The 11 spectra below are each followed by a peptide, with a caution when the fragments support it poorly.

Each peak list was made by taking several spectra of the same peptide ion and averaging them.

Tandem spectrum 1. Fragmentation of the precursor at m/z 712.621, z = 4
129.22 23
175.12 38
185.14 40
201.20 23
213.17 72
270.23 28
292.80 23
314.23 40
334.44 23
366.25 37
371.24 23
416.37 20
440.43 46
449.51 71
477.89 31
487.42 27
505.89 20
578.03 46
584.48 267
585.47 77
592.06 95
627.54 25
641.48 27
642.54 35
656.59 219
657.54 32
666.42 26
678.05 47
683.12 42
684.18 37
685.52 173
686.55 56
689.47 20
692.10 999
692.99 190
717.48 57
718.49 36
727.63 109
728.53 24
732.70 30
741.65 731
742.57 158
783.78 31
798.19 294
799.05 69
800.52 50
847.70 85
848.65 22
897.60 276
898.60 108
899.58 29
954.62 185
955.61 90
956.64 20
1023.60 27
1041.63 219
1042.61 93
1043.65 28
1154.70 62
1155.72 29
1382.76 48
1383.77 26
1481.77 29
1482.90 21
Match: DLHVDHPPVGDEAVLVISGPDTPAAAVR (99%)
Backbone bonds with an ion: 16 of 27
Peak annotations:
m/z 692.10: b13(2+)
m/z 741.65: b14(2+)
m/z 798.19: b15(2+)
m/z 897.60: y9
m/z 584.48: y6
m/z 1041.63: y11
m/z 656.59: b12(2+)
m/z 954.62: y10
m/z 685.52: y7
m/z 898.60: y9 13C
m/z 592.06: b11(2+)
m/z 1042.61: y11 13C
m/z 955.61: y10 13C
m/z 847.70: b16(2+)
m/z 585.47: y6 13C
m/z 449.51: y9(2+)
m/z 1154.70: y12
m/z 717.48: b6
m/z 686.55: y7 13C
m/z 800.52: y8
m/z 1382.76: b13
m/z 578.03: y12(2+)
m/z 366.25: b3
m/z 477.89: y10(2+)
m/z 1155.72: y12 13C
m/z 1481.77: b14
m/z 1023.60: y11-H2O
m/z 487.42: y5
m/z 1383.77: b13 13C
m/z 627.54: y13(2+)
m/z 201.20: a2
m/z 292.80: y6(2+)
m/z 1482.90: b14 13C
m/z 416.37: y4
m/z 689.47: a6

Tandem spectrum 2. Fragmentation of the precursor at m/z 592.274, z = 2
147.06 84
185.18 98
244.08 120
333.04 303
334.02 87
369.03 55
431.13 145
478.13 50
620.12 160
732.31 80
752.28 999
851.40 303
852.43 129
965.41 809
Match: AM[+15.9949]NVYDEAVR (90%)
Backbone bonds with an ion: 3 of 9
Peak annotations:
m/z 752.28: y6
m/z 965.41: y8
m/z 333.04: b3
m/z 851.40: y7
m/z 852.43: y7 13C

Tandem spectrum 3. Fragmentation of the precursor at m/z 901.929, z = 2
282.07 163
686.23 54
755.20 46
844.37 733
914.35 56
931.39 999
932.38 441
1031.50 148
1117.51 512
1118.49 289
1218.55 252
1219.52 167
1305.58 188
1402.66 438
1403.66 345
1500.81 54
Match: ESSPPSTSVSPTQQQSR (90%)
Backbone bonds with an ion: 6 of 16
Peak annotations:
m/z 931.39: y8
m/z 844.37: y7
m/z 1117.51: y10
m/z 932.38: y8 13C
m/z 1402.66: y13
m/z 1403.66: y13 13C
m/z 1118.49: y10 13C
m/z 1218.55: y11
m/z 1305.58: y12
m/z 1219.52: y11 13C
m/z 914.35: y8-NH3
m/z 686.23: b7
m/z 755.20: b8-H2O

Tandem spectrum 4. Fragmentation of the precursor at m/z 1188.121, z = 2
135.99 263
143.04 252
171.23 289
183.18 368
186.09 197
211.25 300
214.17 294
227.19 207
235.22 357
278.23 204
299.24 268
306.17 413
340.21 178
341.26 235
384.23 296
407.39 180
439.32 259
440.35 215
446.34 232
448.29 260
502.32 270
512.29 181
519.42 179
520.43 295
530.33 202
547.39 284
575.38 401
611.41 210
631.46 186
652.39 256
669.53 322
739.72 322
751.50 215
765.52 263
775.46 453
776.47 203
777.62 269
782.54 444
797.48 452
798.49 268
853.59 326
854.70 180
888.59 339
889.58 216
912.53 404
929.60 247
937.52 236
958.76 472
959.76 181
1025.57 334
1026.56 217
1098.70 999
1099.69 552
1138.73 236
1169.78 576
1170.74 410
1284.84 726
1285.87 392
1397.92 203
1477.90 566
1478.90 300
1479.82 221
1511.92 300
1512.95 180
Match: AVVNYSTENLDAPILSIEEAVK (99%)
Backbone bonds with an ion: 12 of 21
Peak annotations:
m/z 1098.70: y10
m/z 1284.84: y12
m/z 1169.78: y11
m/z 1099.69: y10 13C
m/z 775.46: y7
m/z 1170.74: y11 13C
m/z 575.38: y5
m/z 1285.87: y12 13C
m/z 888.59: y8
m/z 1511.92: y14
m/z 384.23: b4
m/z 171.23: b2
m/z 547.39: b5
m/z 299.24: y3-H2O
m/z 143.04: a2
m/z 446.34: y4
m/z 889.58: y8 13C
m/z 776.47: y7 13C
m/z 1397.92: y13
m/z 530.33: b5-NH3
m/z 1512.95: y14 13C
m/z 519.42: a5

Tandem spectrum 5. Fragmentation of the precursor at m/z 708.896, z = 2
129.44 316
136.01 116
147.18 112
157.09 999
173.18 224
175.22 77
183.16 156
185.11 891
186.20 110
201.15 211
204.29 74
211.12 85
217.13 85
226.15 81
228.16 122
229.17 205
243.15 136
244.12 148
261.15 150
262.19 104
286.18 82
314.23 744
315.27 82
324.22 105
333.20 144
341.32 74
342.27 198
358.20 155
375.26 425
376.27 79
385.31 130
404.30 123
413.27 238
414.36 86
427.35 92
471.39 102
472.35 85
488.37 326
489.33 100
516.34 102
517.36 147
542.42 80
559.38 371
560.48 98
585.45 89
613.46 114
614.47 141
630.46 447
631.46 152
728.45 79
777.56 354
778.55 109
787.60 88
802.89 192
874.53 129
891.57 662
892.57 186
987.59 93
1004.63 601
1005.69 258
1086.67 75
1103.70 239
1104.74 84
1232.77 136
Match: ALEVLNFAALNNK (99%)
Backbone bonds with an ion: 11 of 12
Peak annotations:
m/z 157.09: a2
m/z 185.11: b2
m/z 314.23: b3
m/z 891.57: y8
m/z 1004.63: y9
m/z 630.46: y6
m/z 375.26: y3
m/z 559.38: y5
m/z 777.56: y7
m/z 488.37: y4
m/z 1005.69: y9 13C
m/z 1103.70: y10
m/z 413.27: b4
m/z 892.57: y8 13C
m/z 358.20: y3-NH3
m/z 631.46: y6 13C
m/z 261.15: y2
m/z 243.15: y2-H2O
m/z 1232.77: y11
m/z 385.31: a4
m/z 874.53: y8-NH3
m/z 147.18: y1
m/z 778.55: y7 13C
m/z 471.39: y4-NH3
m/z 489.33: y4 13C
m/z 560.48: y5 13C
m/z 987.59: y9-NH3
m/z 787.60: b7
m/z 414.36: b4 13C
m/z 1104.74: y10 13C
m/z 286.18: a3
m/z 542.42: y5-NH3
m/z 376.27: y3 13C
m/z 1086.67: y10-NH3

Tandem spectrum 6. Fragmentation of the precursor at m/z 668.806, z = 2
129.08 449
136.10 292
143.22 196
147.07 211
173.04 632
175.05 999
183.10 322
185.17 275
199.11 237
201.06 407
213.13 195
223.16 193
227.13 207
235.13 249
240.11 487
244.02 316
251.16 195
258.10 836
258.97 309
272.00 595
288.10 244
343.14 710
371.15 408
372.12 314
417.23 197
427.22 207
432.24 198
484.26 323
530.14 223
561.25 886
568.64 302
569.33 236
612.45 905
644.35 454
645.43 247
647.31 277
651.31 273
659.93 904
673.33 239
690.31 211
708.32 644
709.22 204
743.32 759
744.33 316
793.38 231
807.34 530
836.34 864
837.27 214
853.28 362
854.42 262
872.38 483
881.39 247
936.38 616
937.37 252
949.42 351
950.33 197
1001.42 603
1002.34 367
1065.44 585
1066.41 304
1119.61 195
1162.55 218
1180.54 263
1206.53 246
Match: DGVEEVM[+15.9949]GSELR (99%)
Backbone bonds with an ion: 9 of 11
Peak annotations:
m/z 175.05: y1
m/z 659.93: precursor-H2O(2+)
m/z 561.25: y5
m/z 708.32: y6
m/z 173.04: b2
m/z 936.38: y8
m/z 272.00: b3
m/z 1065.44: y9
m/z 807.34: y7
m/z 244.02: a3
m/z 1066.41: y9 13C
m/z 937.37: y8 13C
m/z 288.10: y2
m/z 530.14: b5
m/z 1162.55: b11
m/z 690.31: y6-H2O
m/z 709.22: y6 13C
m/z 417.23: y3

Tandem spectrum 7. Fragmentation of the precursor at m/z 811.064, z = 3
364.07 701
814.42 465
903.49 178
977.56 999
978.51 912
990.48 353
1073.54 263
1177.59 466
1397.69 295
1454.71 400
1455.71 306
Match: AYELNGTDLGGYSLYVDEAKPR (90%)
Backbone bonds with an ion: 5 of 21
Peak annotations:
m/z 977.56: y8
m/z 364.07: b3
m/z 1177.59: y10
m/z 814.42: y7
m/z 1454.71: y13 or b14
m/z 1397.69: y12
m/z 1073.54: y9-NH3

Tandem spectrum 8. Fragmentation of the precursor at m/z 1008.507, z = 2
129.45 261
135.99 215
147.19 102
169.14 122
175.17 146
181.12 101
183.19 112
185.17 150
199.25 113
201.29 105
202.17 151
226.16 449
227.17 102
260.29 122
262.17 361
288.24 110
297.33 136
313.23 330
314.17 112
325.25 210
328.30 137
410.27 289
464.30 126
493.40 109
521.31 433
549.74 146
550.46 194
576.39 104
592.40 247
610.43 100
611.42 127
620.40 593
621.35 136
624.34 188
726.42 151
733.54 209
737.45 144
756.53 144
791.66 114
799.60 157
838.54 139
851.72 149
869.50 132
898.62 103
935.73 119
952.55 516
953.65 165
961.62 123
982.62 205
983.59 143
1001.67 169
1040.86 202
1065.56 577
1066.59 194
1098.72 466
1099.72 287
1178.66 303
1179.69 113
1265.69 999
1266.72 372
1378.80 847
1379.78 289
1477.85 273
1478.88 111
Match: EPSPQVLSIINTLC[+57.0215]SDSR (99%)
Backbone bonds with an ion: 13 of 17
Peak annotations:
m/z 1265.69: y11
m/z 1378.80: y12
m/z 620.40: b6-H2O
m/z 1065.56: y9
m/z 952.55: y8
m/z 521.31: b5-H2O
m/z 1266.72: y11 13C
m/z 262.17: y2
m/z 1178.66: y10
m/z 1379.78: y12 13C
m/z 1477.85: y13
m/z 733.54: b7-H2O
m/z 1066.59: y9 13C
m/z 624.34: y5
m/z 953.65: y8 13C
m/z 175.17: y1
m/z 737.45: y6
m/z 838.54: b8 or y7
m/z 464.30: y4
m/z 1179.69: y10 13C
m/z 199.25: a2
m/z 314.17: b3
m/z 1478.88: y13 13C
m/z 227.17: b2
m/z 610.43: a6

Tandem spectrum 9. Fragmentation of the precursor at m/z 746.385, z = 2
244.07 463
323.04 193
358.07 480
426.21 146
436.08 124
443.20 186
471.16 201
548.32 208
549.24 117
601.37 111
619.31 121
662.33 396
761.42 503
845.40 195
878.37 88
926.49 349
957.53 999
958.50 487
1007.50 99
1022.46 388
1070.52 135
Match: ENNILM[+15.9949]VNYPIR (99%)
Backbone bonds with an ion: 6 of 11
Peak annotations:
m/z 761.42: y6
m/z 358.07: b3
m/z 244.07: b2
m/z 662.33: y5
m/z 926.49: b8-H2O
m/z 548.32: y4
m/z 471.16: b4
m/z 443.20: a4

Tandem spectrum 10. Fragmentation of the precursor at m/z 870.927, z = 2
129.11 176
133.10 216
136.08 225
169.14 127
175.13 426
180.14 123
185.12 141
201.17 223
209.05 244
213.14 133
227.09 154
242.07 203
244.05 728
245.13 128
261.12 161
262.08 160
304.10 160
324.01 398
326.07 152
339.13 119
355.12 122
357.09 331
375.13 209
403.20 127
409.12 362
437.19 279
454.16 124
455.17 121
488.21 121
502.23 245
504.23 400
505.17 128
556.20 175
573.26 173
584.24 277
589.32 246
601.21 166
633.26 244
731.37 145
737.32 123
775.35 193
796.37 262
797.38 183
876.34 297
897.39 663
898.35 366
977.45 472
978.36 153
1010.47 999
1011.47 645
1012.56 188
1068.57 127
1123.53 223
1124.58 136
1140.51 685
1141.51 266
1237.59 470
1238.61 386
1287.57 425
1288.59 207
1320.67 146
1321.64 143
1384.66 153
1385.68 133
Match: DQLM[+15.9949]NLLTYETVER (99%)
Backbone bonds with an ion: 12 of 13
Peak annotations:
m/z 1010.47: y8
m/z 244.05: b2
m/z 897.39: y7
m/z 1011.47: y8 13C
m/z 1237.59: y10
m/z 175.13: y1
m/z 504.23: y4
m/z 1238.61: y10 13C
m/z 898.35: y7 13C
m/z 357.09: b3
m/z 796.37: y6
m/z 633.26: y5
m/z 136.08: imm Y
m/z 1123.53: y9
m/z 601.21: b5-NH3
m/z 304.10: y2
m/z 227.09: b2-NH3
m/z 1384.66: y11
m/z 1320.67: b11-H2O
m/z 731.37: b6
m/z 1321.64: b11-H2O 13C
m/z 1124.58: y9 13C
m/z 1385.68: y11 13C
m/z 505.17: y4 13C
m/z 403.20: y3
m/z 339.13: b3-H2O

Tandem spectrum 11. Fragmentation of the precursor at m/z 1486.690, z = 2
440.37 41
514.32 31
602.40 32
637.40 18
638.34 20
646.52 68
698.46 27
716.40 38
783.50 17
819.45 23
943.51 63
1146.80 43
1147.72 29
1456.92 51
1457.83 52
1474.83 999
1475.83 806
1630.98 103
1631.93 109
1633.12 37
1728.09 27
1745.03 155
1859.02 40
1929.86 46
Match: ASC[+57.0215]VMC[+57.0215]AYTAINGVPAC[+57.0215]ANSDLLTGTVR (60%)
Peak annotations:
m/z 1474.83: y14
m/z 1475.83: y14 13C
m/z 1745.03: y17
m/z 1631.93: y16 13C
m/z 1630.98: y16
m/z 646.52: y6
m/z 943.51: b8
m/z 1457.83: y14-NH3
m/z 1456.92: y14-H2O
m/z 1146.80: y11
m/z 1147.72: y11 13C
m/z 1728.09: y17-NH3

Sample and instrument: Organism(s): Zea mays. Fragmentation by HCD. Fragment masses are of low resolution, good to about 0.5 m/z.